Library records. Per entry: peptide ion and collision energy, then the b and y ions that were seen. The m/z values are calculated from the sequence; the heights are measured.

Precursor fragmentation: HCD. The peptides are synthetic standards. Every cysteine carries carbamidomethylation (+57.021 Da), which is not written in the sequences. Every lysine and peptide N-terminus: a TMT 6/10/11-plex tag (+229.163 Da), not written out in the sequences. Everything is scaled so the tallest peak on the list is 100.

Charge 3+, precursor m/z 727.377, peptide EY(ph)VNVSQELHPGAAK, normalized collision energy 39
336.716|19 [y5^2];359.213|8 [b1];376.276|22 [y1];405.245|6 [y6^2];447.313|16 [y2];
518.350|11 [y3];575.371|26 [y4];602.242|8 [b2];633.854|1 [y10^2];672.424|100 [y5];
701.311|8 [b3];754.853|2 [b10^2];809.483|3 [y6];815.354|19 [b4];914.422|15 [b5];
1001.454|2 [b6];1129.513|2 [b7];1258.555|6 [b8];1371.640|2 [b9]

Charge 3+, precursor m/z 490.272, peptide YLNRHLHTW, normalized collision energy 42
205.097|64 [y1];306.145|22 [y2];388.734|100 [b4^2];393.234|59 [b1];443.204|3 [y3];
457.264|88 [b5^2];506.318|40 [b2];513.806|43 [b6^2];582.335|13 [b7^2];620.361|38 [b3];
776.462|43 [b4];913.521|15 [b5];1026.605|9 [b6]

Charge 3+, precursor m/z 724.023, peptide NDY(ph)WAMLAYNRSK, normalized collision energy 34
310.208|14 [y3^2];344.213|44 [b1];367.230|25 [y4^2];376.276|45 [y1];448.761|43 [y5^2];
459.240|100 [b2];463.308|63 [y2];484.280|62 [y6^2];540.822|54 [y7^2];606.342|31 [y8^2];
619.409|4 [y3];641.861|22 [y9^2];702.270|18 [b3];734.900|19 [y10^2];854.381|13 [b11^2];
856.415|46 [y11^2];888.349|13 [b4];896.515|8 [y5];913.929|20 [y12^2];959.386|33 [b5];
1080.636|4 [y7];1090.427|26 [b6];1203.511|10 [b7];1211.677|4 [y8];1274.548|8 [b8];
1282.714|3 [y9]

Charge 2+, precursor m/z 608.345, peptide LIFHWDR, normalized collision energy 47
175.119|92 [y1];290.146|9 [y2];343.254|100 [b1];456.338|71 [b2];476.225|9 [y3];
521.290|7 [b6^2];603.407|40 [b3];613.284|4 [y4];740.466|4 [b4];760.353|4 [y5];
873.437|4 [y6]